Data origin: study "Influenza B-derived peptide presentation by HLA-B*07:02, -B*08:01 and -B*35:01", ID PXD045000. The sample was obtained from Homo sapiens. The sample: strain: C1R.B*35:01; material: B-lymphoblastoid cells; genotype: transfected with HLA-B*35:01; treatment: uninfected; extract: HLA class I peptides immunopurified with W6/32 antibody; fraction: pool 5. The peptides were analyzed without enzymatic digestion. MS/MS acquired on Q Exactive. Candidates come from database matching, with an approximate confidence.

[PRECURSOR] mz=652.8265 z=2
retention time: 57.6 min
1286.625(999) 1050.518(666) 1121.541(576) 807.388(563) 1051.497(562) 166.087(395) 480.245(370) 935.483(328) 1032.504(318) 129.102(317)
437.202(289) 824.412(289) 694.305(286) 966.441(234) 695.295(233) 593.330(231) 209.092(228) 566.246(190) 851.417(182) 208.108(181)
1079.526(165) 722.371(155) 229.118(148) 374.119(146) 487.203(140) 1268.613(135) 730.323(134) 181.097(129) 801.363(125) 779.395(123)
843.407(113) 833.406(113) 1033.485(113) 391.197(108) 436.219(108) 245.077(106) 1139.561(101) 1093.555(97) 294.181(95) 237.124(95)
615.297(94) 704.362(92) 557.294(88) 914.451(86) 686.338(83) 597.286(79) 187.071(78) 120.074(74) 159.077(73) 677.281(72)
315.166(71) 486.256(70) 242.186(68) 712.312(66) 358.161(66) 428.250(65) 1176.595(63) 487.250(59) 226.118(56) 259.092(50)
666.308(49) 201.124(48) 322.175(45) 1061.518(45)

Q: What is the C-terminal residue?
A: Phenylalanine [F].

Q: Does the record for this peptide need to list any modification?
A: None.

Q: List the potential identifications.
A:
  QPLDEELKDAF - almost certain

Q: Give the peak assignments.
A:
159.077	int(DA-CO)
166.087	y1
187.071	int(DA)
201.124	int(LD-CO)
208.108	b2-H2O
209.092	b2-NH3
226.118	b2
229.118	int(LD)
237.124	y2
242.186	int(LK)
245.077	int(DE)
259.092	int(EE)
315.166	int(KDA)
322.175	b3-NH3
358.161	int(LDE)
374.119	int(DEE)
428.250	int(LKDA)
436.219	b4-H2O
437.202	b4-NH3
480.245	y4
486.256	int(ELKD)
487.203	int(LDEE)
566.246	b5-NH3
593.330	y5
694.305	b6-H2O
695.295	b6-NH3
704.362	y6-H2O
712.312	b6
722.371	y6
807.388	b7-H2O
833.406	y7-H2O
851.417	y7
935.483	b8-H2O
966.441	y8
1050.518	b9-H2O
1051.497	b9-NH3
1061.518	y9-H2O
1079.526	y9
1121.541	b10-H2O
1139.561	b10

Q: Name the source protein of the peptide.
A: Sodium/potassium-transporting ATPase subunit alpha-1 (ATP1A1, P05023), residues 528 to 538.

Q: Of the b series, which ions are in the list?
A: b2, b6 and b10.

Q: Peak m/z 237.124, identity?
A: At m/z 237.124 the ion is y2, which denotes the last 2 residues (AF), charge 1+.